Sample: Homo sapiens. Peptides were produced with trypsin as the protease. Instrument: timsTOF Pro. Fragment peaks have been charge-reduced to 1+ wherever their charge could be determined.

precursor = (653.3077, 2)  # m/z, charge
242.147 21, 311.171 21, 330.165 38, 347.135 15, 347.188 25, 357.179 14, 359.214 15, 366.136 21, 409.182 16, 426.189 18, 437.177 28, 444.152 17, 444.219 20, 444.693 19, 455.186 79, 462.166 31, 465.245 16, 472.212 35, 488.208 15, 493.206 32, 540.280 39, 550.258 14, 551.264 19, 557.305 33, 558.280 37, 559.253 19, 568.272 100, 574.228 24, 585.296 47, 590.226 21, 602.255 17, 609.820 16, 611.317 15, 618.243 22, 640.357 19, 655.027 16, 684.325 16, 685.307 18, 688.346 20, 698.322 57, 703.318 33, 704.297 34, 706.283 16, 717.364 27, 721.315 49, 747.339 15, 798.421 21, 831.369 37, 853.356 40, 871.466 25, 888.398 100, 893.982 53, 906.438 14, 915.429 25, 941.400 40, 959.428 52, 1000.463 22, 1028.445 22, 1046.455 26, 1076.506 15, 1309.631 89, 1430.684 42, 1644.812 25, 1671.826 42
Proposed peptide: GTAGNALMDGASQL
Reliability: very strong
Alternative assignments: none
Molecular formula: C52H88N16O21S
Calculated mass: 1304.6031 Da
Error: -1.7 ppm
Share of listed intensity explained: 45%
Backbone bonds with an ion: 7 of 13
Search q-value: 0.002
Species: Homo sapiens
Residues the ladder does not order: G1-A3, G4-A6, M8-D9, Q13-L14
Peak assignments:
y2-H2O: 242.147
y3-NH3: 330.165
y3: 347.188
a6: 444.219
b6-NH3: 455.186
b6: 472.212
a7: 557.305
b7-NH3: 568.272
b7: 585.296
b8-H2O: 698.322
y7-H2O: 703.318
y7-NH3: 704.297
y7: 721.315
b9: 831.369
b10: 888.398
b11-H2O: 941.400
b11: 959.428
b12-H2O: 1028.445
b12: 1046.455
y11: 1076.506